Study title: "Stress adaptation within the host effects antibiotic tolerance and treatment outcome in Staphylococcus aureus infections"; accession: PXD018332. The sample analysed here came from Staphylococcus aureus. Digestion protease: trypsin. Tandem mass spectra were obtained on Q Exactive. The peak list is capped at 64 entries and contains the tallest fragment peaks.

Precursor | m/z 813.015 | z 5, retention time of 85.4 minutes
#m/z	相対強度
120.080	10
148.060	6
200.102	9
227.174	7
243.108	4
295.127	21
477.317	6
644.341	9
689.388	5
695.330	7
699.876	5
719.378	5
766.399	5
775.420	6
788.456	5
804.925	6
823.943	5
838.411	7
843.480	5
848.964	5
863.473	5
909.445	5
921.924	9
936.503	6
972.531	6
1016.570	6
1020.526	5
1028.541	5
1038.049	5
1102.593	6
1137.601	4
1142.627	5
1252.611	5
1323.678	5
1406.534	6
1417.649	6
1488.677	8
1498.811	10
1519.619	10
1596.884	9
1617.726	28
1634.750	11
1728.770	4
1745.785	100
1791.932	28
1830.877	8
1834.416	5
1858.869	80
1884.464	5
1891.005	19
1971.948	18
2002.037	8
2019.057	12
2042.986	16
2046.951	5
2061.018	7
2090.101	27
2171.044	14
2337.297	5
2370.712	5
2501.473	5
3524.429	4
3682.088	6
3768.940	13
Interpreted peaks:
m/z 148.060: y1 +E
m/z 295.127: y2 +F
m/z 644.341: y5 +HLV
m/z 1137.601: y9
m/z 775.420: y13++
m/z 1791.932: y15 +NQ
m/z 1891.005: y16 +V
m/z 2019.057: y17 +Q
m/z 2090.101: y18 +A
m/z 227.174: b2 +IL
m/z 477.317: b4 +IH
m/z 838.411: b7 +MDD
m/z 909.445: b8 +A
m/z 1417.649: b12
m/z 1488.677: b13 +A
m/z 1617.726: b14 +E
m/z 1745.785: b15 +Q
m/z 1858.869: b16 +L
m/z 1971.948: b17 +L
m/z 2042.986: b18 +A
m/z 2171.044: b19 +Q
m/z 1834.416: b32++
m/z 2002.037: y17-NH3
m/z 1728.770: b15-NH3
m/z 1830.877: a16
m/z 200.102: int AQ
m/z 243.108: int NQ
m/z 120.080: immonium F
Plausible peptides: {"ILIHMDDAQQDHAEQLLAQVNQLLADKDHLHLVFE": "near certain"}
Matched intensity: 68%
Bonds covered: 19 of 34
Observed mass: 4060.039 Da
Order not fixed by the main ion series: I3-H4, M5-D7, Q9-H12, N21-Q22, L23-D26, K27-L30, H31-L32